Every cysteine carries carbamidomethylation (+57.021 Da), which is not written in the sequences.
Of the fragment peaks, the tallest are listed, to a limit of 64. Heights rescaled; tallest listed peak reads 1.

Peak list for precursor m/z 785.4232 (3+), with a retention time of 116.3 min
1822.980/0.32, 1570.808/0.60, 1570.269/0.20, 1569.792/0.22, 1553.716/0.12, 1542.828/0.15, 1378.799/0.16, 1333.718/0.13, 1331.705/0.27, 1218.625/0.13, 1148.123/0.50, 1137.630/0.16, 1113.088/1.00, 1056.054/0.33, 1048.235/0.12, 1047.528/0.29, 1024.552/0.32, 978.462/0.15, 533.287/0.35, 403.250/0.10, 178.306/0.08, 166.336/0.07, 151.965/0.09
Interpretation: LNLPDYYKIIKTPMDMGTIK, probability 90%
Modifications: none
Molecular formula: C108H176N24O30S2
Theoretical neutral mass: 2353.2426 Da
Organism: Homo sapiens
Neutral mass: 2353.248 Da
Order taken from the database: L1-N2, L3-K8, I10-K11, T12-D15, M16-I19
Fragment assignments: 533.287 z5; 978.462 z9+H; 1024.552 c8; 1056.054 z18^2; 1113.088 c19^2; 1137.630 c9; 1218.625 z11; 1331.705 z12; 1378.799 c11; 1822.980 c15

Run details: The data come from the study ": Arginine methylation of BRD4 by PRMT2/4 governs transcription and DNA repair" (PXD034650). The specimen is from Homo sapiens. Sample conditions: strain: HEK293T; material: Myc-BRD4 immunoprecipitate gel band; genotype: overexpression of Myc-BRD4. Protein cleavage by trypsin. The measurements used Orbitrap Fusion Lumos as the mass spectrometer and ETD for fragmentation.